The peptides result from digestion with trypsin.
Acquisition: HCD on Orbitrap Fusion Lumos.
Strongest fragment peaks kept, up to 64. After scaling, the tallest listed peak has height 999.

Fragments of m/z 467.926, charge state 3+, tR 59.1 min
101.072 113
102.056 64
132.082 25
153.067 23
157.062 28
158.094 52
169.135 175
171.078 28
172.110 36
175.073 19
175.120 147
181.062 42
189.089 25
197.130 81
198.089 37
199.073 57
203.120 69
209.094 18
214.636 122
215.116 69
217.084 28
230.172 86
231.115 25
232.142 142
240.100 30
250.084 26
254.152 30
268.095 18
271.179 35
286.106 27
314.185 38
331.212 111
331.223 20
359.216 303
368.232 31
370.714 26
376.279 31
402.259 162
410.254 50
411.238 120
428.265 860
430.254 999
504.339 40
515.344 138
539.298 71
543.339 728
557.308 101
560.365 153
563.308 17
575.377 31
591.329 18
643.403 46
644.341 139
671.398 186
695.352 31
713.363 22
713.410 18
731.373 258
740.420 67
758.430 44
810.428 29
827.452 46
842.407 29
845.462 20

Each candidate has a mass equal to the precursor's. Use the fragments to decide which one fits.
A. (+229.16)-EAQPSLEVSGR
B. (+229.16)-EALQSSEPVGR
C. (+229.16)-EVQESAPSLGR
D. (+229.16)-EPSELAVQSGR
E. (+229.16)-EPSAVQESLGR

(+229.16)-EALQSSEPVGR, choice B.

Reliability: 99%
Marked peaks:
175.120: y1
232.142: y2
331.212: y3
428.265: y4
214.636: y4²⁺
557.308: y5
644.341: y6
731.373: y7
359.216: b1
430.254: b2
543.339: b3
671.398: b4
758.430: b5
845.462: b6
158.094: y1-NH3
215.116: y2-NH3
314.185: y3-NH3
410.254: y4-H2O
411.238: y4-NH3
539.298: y5-H2O
713.363: y7-H2O
842.407: y8-NH3
740.420: b5-H2O
827.452: b6-H2O
331.223: a1
402.259: a2
515.344: a3
643.403: a4
157.062: int(SS-H2O)
169.135: int(PV-CO)
175.073: int(SS)
189.089: int(SE-CO)
197.130: int(PV)
199.073: int(SE-H2O)
217.084: int(SE)
254.152: int(PVG)
101.072: immonium Q
102.056: immonium E
230.172: whole tag